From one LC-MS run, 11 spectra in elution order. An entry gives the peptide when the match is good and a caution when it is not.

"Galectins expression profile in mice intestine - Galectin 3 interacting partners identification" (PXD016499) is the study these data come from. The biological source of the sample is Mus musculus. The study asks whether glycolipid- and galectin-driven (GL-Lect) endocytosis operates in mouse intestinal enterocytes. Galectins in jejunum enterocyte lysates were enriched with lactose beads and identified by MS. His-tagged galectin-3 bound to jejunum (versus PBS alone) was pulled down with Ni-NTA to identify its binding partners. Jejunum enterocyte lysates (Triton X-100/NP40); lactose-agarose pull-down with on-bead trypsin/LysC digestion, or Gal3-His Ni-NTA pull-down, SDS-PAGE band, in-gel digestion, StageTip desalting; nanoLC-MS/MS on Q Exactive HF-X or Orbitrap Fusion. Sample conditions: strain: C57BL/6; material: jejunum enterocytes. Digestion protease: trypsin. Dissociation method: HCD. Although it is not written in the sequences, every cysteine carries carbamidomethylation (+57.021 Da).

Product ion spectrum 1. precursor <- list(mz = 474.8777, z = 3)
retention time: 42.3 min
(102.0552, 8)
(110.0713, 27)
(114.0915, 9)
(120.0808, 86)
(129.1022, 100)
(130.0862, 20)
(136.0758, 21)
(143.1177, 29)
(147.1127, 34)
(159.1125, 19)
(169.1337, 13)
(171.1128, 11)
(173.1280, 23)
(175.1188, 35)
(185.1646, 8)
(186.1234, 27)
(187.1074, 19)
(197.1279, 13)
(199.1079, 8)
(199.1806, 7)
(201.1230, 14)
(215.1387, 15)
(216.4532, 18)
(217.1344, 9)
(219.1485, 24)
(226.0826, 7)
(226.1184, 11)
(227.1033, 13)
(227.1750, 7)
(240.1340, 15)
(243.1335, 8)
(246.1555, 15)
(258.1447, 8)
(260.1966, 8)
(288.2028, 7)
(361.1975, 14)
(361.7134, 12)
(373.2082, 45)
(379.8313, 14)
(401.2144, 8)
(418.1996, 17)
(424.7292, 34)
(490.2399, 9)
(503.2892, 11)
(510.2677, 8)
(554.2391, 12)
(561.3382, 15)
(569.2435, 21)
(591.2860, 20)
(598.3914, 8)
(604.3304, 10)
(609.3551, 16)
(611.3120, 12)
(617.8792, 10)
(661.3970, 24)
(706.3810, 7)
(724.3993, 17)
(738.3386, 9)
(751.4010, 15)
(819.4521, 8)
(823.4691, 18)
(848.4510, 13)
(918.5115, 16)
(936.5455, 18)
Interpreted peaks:
| m/z | ion |
|---|---|
| 143.1177 | a2 |
| 171.1128 | b2 |
| 175.1188 | y1 |
| 258.1447 | a3 |
| 288.2028 | y2 |
| 379.8313 | y11(3+) |
| 503.2892 | y5 |
| 569.2435 | y11(2+) |
Suggested sequence: AVDPDSPAEASGLR, carrying a calcium ion in place of two protons (+37.947 Da) at an undetermined site (confidence 40%)

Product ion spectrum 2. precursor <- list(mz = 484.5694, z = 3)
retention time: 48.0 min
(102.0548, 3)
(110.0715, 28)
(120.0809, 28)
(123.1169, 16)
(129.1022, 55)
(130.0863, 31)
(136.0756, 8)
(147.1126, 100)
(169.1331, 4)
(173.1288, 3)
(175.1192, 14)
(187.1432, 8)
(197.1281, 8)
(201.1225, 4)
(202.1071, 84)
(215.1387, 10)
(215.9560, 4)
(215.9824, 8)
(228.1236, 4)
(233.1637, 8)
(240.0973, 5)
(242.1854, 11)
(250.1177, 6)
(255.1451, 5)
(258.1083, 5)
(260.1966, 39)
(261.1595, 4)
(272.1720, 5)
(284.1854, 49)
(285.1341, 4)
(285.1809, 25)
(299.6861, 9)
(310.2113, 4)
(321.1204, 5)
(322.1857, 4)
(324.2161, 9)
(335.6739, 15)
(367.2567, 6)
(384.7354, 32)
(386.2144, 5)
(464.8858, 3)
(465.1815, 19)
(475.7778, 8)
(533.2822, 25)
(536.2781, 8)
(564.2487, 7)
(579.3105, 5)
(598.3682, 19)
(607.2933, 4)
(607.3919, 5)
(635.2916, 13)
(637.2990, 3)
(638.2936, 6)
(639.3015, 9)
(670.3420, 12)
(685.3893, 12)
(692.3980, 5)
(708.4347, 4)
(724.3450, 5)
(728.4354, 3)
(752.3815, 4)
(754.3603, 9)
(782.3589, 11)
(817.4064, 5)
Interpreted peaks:
| m/z | ion |
|---|---|
| 110.0715 | imm. H |
| 120.0809 | imm. F |
| 175.1192 | y1 |
| 255.1451 | y2-17 |
| 272.1720 | y2 |
| 335.6739 | y5(2+) |
| 386.2144 | y3 |
| 465.1815 | b4 |
| 533.2822 | y4 |
| 564.2487 | b5 |
| 607.2933 | a6 |
| 635.2916 | b6 |
| 670.3420 | y5 |
| 754.3603 | a7 |
| 782.3589 | b7 |
| 817.4064 | y6 |
Suggested sequence: RGNDVAFHFNPR + a sodium ion in place of a proton (+21.982 Da) (site open) (confidence 90%)

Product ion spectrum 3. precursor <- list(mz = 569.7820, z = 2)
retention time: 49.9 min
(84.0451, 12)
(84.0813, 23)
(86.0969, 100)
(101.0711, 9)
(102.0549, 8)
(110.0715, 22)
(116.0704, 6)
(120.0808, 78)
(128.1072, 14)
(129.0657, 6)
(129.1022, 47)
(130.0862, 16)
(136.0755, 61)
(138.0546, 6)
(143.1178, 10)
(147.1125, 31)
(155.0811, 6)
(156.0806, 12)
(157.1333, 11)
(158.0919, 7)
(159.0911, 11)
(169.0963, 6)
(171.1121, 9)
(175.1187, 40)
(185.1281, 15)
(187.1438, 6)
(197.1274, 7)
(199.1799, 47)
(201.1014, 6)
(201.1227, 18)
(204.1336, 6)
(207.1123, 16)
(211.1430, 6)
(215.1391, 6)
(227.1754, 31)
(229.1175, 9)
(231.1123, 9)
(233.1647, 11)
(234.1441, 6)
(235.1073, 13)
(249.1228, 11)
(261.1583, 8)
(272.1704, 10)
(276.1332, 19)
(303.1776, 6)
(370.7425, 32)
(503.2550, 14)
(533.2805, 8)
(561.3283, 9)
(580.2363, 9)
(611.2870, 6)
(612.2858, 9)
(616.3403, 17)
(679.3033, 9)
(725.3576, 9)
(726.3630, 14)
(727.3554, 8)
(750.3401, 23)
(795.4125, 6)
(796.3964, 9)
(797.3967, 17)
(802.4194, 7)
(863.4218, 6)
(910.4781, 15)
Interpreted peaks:
| m/z | ion |
|---|---|
| 84.0813 | imm. K-17 |
| 86.0969 | imm. L/I |
| 101.0711 | a2 |
| 120.0808 | imm. F |
| 129.0657 | b2 |
| 129.1022 | y1-18 |
| 130.0862 | y1-17 |
| 147.1125 | y1 |
| 234.1441 | y2 |
| 276.1332 | b3 |
| 580.2363 | y5 |
| 679.3033 | y6 |
| 750.3401 | y7 |
| 863.4218 | y8 |
Suggested sequence: GAFLAVCDASK (confidence 95%)
Chemical formula: C49H79N13O16S
Calculated monoisotopic mass: 1137.5488 Da
Cleavage: one end was not made by the enzyme

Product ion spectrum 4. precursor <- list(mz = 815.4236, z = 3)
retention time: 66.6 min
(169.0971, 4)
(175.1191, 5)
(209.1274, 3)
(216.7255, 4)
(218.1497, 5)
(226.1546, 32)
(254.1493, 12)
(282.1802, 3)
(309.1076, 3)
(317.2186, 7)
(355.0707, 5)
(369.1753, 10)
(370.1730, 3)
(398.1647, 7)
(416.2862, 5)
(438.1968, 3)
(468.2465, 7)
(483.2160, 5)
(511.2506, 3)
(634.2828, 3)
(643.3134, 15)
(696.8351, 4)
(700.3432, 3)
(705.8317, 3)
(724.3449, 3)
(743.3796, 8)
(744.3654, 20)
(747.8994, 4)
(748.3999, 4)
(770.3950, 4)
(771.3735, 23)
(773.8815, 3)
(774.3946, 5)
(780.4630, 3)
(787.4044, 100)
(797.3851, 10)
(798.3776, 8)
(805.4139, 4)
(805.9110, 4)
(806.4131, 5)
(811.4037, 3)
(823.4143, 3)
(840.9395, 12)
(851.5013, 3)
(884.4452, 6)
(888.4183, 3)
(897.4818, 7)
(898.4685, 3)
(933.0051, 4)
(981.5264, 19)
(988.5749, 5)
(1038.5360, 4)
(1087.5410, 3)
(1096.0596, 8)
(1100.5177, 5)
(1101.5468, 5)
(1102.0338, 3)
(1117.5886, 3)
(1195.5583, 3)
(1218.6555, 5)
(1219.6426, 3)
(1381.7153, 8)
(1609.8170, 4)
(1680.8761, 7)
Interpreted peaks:
| m/z | ion |
|---|---|
| 218.1497 | y2 |
| 226.1546 | a2 |
| 254.1493 | b2 |
| 282.1802 | int(PAI) |
| 317.2186 | y3 |
| 369.1753 | b3 |
| 398.1647 | int(DNPA) |
| 416.2862 | y4 |
| 468.2465 | int(PAIAD) |
| 483.2160 | b4 |
| 634.2828 | b6-17 |
| 747.8994 | y13(2+) |
| 748.3999 | y13(2+) iso1 |
| 780.4630 | y7 |
| 797.3851 | b14(2+) |
| 805.4139 | y14(2+) |
| 805.9110 | y14(2+) iso1 |
| 806.4131 | y14(2+) iso2 |
| 840.9395 | y15(2+) |
| 851.5013 | y8 |
| 897.4818 | y16(2+) |
| 933.0051 | y17(2+) |
| 981.5264 | y18(2+) |
| 988.5749 | y9 |
| 1038.5360 | y19(2+) |
| 1087.5410 | y20-17(2+) |
| 1096.0596 | y20(2+) |
| 1218.6555 | y11 |
| 1381.7153 | y12 |
| 1609.8170 | y14 |
| 1680.8761 | y15 |
Suggested sequence: [+26.0157]-NIDNPAIADIYTEHAHQVVVAK (confidence 85%)
Calculated monoisotopic mass: 2443.2496 Da

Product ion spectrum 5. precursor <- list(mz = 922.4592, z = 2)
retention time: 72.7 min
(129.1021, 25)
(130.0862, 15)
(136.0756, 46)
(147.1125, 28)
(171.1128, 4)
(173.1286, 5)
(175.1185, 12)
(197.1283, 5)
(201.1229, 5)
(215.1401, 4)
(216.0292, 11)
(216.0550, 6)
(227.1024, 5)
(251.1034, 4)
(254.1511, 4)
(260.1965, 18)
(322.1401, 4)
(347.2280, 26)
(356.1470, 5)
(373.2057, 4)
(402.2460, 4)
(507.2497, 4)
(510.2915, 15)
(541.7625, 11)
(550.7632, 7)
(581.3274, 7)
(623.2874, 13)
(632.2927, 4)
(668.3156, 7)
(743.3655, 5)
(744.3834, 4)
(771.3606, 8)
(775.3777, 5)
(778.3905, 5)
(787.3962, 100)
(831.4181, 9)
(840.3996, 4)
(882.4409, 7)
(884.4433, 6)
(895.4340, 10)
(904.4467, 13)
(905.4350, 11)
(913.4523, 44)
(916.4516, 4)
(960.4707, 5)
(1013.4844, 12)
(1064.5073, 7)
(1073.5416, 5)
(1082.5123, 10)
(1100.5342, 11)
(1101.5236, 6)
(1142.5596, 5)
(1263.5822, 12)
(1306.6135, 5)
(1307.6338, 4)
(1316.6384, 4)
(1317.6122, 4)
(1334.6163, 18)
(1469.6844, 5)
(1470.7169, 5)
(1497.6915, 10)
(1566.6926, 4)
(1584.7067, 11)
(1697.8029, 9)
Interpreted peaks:
| m/z | ion |
|---|---|
| 129.1021 | y1-18 |
| 130.0862 | y1-17 |
| 136.0756 | imm. Y |
| 147.1125 | y1 |
| 173.1286 | int(SL-28) |
| 201.1229 | int(SL) |
| 251.1034 | int(SY) |
| 260.1965 | y2 |
| 322.1401 | int(SYA) |
| 347.2280 | y3 |
| 507.2497 | b8(2+) |
| 510.2915 | y4 |
| 541.7625 | b9-18(2+) |
| 550.7632 | b9(2+) |
| 581.3274 | y5 |
| 623.2874 | b10-18(2+) |
| 632.2927 | b10(2+) |
| 743.3655 | a6 |
| 744.3834 | y6 |
| 771.3606 | b6 |
| 778.3905 | y13-18(2+) |
| 787.3962 | y13(2+) |
| 831.4181 | y7 |
| 840.3996 | b14-18(2+) |
| 884.4433 | b7 |
| 913.4523 | parent-18(2+) |
| 960.4707 | y8 |
| 1013.4844 | b8 |
| 1073.5416 | y9 |
| 1082.5123 | b9-18 |
| 1100.5342 | b9 |
| 1263.5822 | b10 |
| 1316.6384 | y11 |
| 1317.6122 | b11-17 |
| 1334.6163 | b11 |
| 1469.6844 | a12 |
| 1497.6915 | b12 |
| 1566.6926 | b13-18 |
| 1584.7067 | b13 |
| 1697.8029 | b14 |
Suggested sequence: [+42.0106]-IDTRNELESYAYSLK (confidence 60%)

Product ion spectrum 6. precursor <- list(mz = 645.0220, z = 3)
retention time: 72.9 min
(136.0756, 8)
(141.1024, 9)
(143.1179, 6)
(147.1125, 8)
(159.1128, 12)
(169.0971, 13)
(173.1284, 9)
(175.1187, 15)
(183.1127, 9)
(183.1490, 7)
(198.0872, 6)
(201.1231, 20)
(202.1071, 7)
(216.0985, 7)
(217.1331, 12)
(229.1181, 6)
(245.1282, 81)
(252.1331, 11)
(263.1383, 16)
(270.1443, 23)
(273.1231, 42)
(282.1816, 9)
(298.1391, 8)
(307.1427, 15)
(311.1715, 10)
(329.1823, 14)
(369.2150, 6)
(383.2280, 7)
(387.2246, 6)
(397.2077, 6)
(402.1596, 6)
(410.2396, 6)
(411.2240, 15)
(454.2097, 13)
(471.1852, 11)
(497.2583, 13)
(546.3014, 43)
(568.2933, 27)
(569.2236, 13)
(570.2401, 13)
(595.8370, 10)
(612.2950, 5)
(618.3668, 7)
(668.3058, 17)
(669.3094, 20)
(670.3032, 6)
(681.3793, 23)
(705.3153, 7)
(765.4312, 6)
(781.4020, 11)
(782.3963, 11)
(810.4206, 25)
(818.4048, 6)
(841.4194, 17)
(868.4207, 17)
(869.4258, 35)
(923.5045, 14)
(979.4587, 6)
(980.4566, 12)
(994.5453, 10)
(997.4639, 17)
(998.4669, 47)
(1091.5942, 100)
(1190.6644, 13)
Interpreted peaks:
| m/z | ion |
|---|---|
| 173.1284 | a2 |
| 175.1187 | y1 |
| 183.1127 | b2-18 |
| 201.1231 | b2 |
| 270.1443 | b3-18 |
| 282.1816 | int(PAL) |
| 369.2150 | b4-18 |
| 387.2246 | b4 |
| 411.2240 | int(PALE) |
| 497.2583 | y4 |
| 546.3014 | y10(2+) |
| 568.2933 | y5 |
| 595.8370 | y11(2+) |
| 612.2950 | b6-18 |
| 681.3793 | y6 |
| 810.4206 | y7 |
| 923.5045 | y8 |
| 994.5453 | y9 |
| 1091.5942 | y10 |
| 1190.6644 | y11 |
Suggested sequence: ISSVQS[+27.9949]IVPALEIANAHR (confidence 70%); or ISS[+27.9949]VQSIVPALEIANAHR (confidence 15%)

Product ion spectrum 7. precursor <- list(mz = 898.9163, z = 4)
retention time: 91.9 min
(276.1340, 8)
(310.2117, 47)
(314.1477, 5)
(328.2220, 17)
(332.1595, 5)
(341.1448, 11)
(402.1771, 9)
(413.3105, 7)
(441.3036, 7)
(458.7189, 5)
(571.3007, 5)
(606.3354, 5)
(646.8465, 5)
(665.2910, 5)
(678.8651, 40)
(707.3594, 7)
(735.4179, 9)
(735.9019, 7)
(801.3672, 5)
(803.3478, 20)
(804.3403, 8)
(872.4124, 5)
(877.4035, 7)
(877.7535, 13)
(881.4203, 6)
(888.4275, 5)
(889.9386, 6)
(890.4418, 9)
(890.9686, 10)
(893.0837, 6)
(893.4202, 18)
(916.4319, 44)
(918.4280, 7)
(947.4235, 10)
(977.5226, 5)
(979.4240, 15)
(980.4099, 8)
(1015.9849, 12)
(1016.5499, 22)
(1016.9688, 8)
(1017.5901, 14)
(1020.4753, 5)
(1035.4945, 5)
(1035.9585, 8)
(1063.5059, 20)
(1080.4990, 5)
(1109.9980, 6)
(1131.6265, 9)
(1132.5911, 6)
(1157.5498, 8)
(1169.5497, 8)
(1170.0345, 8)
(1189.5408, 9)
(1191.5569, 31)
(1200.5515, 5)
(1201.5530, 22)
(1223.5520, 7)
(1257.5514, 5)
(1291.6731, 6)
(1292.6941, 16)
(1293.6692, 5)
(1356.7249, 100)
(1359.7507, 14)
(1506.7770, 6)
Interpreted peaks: no ion series assigned
Suggested sequence: not identified

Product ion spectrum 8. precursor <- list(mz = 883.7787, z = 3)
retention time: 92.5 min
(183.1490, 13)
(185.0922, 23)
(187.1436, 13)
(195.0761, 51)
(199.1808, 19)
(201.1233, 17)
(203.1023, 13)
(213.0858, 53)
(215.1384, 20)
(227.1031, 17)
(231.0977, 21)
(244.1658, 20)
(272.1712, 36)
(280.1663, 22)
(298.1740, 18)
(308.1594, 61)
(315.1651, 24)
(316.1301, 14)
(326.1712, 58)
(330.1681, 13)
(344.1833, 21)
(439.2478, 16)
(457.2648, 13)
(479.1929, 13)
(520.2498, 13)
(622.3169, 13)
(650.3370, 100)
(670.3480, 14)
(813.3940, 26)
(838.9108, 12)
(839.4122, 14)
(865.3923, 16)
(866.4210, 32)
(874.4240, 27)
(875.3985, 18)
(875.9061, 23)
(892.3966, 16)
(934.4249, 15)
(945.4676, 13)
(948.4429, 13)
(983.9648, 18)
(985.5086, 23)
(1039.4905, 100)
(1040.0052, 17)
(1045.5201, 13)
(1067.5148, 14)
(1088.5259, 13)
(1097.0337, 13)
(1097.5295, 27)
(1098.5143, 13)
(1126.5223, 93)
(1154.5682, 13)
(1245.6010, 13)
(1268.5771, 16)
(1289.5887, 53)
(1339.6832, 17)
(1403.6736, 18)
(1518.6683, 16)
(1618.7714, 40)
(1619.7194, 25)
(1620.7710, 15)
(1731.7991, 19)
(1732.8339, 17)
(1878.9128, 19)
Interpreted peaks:
| m/z | ion |
|---|---|
| 185.0922 | int(SP) |
| 187.1436 | int(TL-28) |
| 201.1233 | int(SL) |
| 203.1023 | a2 |
| 213.0858 | b2-18 |
| 215.1384 | int(TL) |
| 227.1031 | int(PE) |
| 231.0977 | b2 |
| 315.1651 | int(INS) |
| 326.1712 | b3-18 |
| 330.1681 | int(LTD) |
| 344.1833 | b3 |
| 439.2478 | b4-18 |
| 457.2648 | b4 |
| 520.2498 | y9(2+) |
| 650.3370 | y6 |
| 813.3940 | y7 |
| 866.4210 | y15(2+) |
| 1039.4905 | y9 |
| 1040.0052 | y18(2+) |
| 1088.5259 | y19-17(2+) |
| 1097.0337 | y19(2+) |
| 1097.5295 | y19(2+) iso1 |
| 1126.5223 | y10 |
| 1289.5887 | y11 |
| 1618.7714 | y14 |
| 1731.7991 | y15 |
| 1878.9128 | y16 |
Suggested sequence: [+42.0106]-STLINSLFLTDLYSPEYPGPSHR (confidence 85%)
Chemical formula: C121H181N29O38
Calculated monoisotopic mass: 2648.3122 Da

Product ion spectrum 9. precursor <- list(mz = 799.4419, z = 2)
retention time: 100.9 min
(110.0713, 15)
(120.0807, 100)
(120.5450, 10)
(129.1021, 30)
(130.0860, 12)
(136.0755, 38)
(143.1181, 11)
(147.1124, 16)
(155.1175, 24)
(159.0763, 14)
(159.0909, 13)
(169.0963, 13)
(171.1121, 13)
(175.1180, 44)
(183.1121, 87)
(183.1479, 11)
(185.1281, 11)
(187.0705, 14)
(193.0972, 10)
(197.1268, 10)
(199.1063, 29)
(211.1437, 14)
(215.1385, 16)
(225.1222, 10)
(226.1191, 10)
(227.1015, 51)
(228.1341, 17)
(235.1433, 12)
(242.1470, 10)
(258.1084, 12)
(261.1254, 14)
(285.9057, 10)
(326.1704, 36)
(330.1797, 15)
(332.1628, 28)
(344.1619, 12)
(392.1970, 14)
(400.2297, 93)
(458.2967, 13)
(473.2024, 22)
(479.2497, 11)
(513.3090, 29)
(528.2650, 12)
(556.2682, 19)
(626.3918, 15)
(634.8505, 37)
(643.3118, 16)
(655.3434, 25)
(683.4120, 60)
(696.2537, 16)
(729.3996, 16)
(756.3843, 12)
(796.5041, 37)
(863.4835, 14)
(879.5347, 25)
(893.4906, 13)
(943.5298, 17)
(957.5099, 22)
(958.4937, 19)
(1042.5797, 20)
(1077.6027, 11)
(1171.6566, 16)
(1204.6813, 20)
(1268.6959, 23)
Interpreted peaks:
| m/z | ion |
|---|---|
| 120.0807 | imm. F |
| 143.1181 | int(LG-28) |
| 155.1175 | a2 |
| 171.1121 | int(LG) |
| 175.1180 | y1 |
| 183.1121 | b2 |
| 183.1479 | int(LP-28) |
| 199.1063 | int(PE-28) |
| 211.1437 | int(LP) |
| 226.1191 | int(PGA) |
| 227.1015 | int(PE) |
| 261.1254 | int(M[+15.9949]L) |
| 326.1704 | int(PEV) |
| 330.1797 | b3 |
| 400.2297 | y4 |
| 473.2024 | int(PEVM[+15.9949]) |
| 513.3090 | y5 |
| 556.2682 | b5 |
| 626.3918 | y6 |
| 634.8505 | y12(2+) |
| 643.3118 | int(PEVM[+15.9949]LG) |
| 655.3434 | b6 |
| 683.4120 | y7 |
| 796.5041 | y8 |
| 879.5347 | y9-64 |
| 943.5298 | y9 |
| 1171.6566 | y11 |
| 1268.6959 | y12 |
Suggested sequence: [+26.0157]-VGFPEVM[+15.9949]LGILPGAR (confidence 90%)
Calculated monoisotopic mass: 1596.8698 Da

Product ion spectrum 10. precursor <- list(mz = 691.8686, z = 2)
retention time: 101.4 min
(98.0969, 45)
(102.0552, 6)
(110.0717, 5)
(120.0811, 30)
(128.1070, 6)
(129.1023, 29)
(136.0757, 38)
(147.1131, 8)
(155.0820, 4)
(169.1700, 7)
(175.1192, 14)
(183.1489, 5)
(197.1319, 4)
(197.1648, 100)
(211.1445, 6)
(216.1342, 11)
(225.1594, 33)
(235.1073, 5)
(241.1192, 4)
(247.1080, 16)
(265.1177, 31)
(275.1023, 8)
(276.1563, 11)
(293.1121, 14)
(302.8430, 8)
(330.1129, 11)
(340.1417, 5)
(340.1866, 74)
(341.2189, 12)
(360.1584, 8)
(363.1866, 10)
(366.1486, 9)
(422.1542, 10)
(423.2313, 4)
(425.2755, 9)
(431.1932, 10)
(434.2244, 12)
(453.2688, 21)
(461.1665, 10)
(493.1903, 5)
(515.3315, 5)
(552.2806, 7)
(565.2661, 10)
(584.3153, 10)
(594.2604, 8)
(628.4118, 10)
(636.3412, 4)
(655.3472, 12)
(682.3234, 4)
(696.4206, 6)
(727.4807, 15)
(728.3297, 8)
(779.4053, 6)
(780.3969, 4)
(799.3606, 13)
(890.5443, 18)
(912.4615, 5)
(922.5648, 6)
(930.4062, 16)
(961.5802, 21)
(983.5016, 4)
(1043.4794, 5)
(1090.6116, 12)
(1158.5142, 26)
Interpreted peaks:
| m/z | ion |
|---|---|
| 102.0552 | a1 |
| 136.0757 | imm. Y |
| 175.1192 | y1 |
| 265.1177 | a2 |
| 275.1023 | b2-18 |
| 293.1121 | b2 |
| 341.2189 | int(LNI) |
| 422.1542 | b3 |
| 493.1903 | b4 |
| 515.3315 | y4 |
| 628.4118 | y5 |
| 727.4807 | y6 |
| 890.5443 | y7 |
| 961.5802 | y8 |
Suggested sequence: [+42.0106]-SYEAYVLNIIR (confidence 80%)

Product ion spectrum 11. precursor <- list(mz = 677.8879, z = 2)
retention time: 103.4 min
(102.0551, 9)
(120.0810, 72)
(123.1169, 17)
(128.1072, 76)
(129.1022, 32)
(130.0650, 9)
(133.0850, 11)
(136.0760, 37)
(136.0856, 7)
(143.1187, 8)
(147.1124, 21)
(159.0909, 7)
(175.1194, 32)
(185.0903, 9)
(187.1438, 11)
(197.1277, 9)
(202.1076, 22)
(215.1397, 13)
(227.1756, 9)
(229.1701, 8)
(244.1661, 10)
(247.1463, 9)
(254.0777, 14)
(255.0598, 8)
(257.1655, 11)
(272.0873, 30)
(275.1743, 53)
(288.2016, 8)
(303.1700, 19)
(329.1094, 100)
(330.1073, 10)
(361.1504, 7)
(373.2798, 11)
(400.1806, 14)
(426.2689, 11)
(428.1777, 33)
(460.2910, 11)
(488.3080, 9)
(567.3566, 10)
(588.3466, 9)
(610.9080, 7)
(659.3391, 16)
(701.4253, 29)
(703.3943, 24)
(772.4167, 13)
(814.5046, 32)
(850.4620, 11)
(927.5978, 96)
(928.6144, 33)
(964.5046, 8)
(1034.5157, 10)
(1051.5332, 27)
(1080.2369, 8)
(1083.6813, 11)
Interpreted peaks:
| m/z | ion |
|---|---|
| 175.1194 | y1 |
| 254.0777 | b2-18 |
| 255.0598 | b2-17 |
| 272.0873 | b2 |
| 329.1094 | b3 |
| 400.1806 | a4 |
| 426.2689 | int(LLQA) |
| 428.1777 | b4 |
| 460.2910 | y4 |
| 588.3466 | y5 |
| 701.4253 | y6 |
| 814.5046 | y7 |
| 927.5978 | y8 |
| 1083.6813 | y10 |
Suggested sequence: [+42.0106]-NDGVLLLQALTR (confidence 75%)